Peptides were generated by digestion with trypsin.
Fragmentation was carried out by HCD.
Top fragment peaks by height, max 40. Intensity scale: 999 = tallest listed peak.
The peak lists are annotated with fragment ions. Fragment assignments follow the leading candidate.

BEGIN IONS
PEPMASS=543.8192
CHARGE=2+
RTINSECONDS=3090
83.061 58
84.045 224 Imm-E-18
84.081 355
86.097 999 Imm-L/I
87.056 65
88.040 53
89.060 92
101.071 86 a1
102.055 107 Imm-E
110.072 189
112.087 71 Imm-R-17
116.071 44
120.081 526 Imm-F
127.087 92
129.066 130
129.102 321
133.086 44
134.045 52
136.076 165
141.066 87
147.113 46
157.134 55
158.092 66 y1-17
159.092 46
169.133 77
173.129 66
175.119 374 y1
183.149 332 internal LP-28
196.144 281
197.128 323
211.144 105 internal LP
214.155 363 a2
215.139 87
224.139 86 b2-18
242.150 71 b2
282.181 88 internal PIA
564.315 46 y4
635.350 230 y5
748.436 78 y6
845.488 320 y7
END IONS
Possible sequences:
  QLPIAFLER [possible, 50%]
  QIPIAFLER [possible, 50%]
The sequence fits with Ile and with Leu.
Precursor neutral mass: 1085.624 Da